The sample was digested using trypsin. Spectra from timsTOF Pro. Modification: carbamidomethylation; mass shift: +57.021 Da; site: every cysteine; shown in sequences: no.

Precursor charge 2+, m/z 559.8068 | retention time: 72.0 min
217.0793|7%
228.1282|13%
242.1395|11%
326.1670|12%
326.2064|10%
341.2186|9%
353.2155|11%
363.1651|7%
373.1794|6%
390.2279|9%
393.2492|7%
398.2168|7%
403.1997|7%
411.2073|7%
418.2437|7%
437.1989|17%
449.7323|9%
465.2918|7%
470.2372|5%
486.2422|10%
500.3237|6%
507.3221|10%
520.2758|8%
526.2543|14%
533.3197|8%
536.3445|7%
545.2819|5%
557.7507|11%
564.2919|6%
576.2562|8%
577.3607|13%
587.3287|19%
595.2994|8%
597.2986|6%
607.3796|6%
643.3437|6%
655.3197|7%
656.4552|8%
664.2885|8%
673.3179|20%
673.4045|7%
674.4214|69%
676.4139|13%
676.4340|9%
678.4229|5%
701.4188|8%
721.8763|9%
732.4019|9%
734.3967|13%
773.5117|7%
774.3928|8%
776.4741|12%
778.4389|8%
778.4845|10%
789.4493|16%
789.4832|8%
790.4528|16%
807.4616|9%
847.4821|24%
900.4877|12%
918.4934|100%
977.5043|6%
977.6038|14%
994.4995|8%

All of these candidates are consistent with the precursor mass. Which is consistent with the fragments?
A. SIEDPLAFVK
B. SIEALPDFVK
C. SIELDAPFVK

The answer is A, SIEDPLAFVK.

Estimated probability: 99%
Peak labels:
y3: 393.2492
y6: 674.4214
y7: 789.4493
y8: 918.4934
b6: 655.3197
y8-H2O: 900.4877
y7 isotope: 790.4528